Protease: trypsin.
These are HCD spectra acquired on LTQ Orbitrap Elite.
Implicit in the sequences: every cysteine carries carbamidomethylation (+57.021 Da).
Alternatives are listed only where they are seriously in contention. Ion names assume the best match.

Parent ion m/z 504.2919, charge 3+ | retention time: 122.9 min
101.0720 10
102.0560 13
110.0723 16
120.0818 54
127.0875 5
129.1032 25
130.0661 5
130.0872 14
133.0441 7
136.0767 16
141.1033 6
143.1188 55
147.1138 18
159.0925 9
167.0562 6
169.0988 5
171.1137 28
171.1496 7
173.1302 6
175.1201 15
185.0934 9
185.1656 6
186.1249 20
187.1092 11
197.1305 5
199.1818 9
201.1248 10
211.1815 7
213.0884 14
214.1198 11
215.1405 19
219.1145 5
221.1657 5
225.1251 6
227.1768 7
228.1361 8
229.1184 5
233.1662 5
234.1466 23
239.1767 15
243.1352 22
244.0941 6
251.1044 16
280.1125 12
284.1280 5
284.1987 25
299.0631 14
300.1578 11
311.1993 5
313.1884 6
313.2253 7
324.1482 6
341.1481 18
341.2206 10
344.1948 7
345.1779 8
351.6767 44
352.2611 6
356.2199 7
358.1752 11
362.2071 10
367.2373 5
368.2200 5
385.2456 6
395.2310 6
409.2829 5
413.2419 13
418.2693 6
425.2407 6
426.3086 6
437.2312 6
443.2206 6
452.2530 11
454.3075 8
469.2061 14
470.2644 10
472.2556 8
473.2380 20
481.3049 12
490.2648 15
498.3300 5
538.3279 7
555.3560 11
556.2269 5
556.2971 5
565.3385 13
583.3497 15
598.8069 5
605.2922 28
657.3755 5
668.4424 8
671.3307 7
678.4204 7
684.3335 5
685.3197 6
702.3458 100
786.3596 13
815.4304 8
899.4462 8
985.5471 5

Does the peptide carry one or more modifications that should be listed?
No, none to report.

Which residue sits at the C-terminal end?
That is lysine (K).

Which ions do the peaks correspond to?
147.1138 = y1, 234.1466 = y2, 362.2071 = y3, 490.2648 = y4, 605.2922 = y5, 702.3458 = y6, 351.6767 = y6 2+, 815.4304 = y7, 171.1137 = b2, 284.1987 = b3, 413.2419 = b4, 583.3497 = b6, 129.1032 = y1-H2O, 130.0872 = y1-NH3, 344.1948 = y3-H2O, 345.1779 = y3-NH3, 472.2556 = y4-H2O, 473.2380 = y4-NH3, 684.3335 = y6-H2O, 685.3197 = y6-NH3, 395.2310 = b4-H2O, 565.3385 = b6-H2O, 678.4204 = b7-H2O, 143.1188 = a2, 385.2456 = a4, 555.3560 = a6, 300.1578 = internal ELG, 341.1481 = internal PDQ, 356.2199 = internal LLE, 469.2061 = internal PDQQ, 101.0720 = Q immonium, 102.0560 = E immonium

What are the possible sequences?
GLLELGLLPDQQSK
Match confidence: 0.99
Probably co-isolated: CFDSVIDDLMHR, 3+, precursor 503.23. Ions: 175.1201 = y1, 443.2206 = y3, 671.3307 = y5, 786.3596 = y6, 899.4462 = y7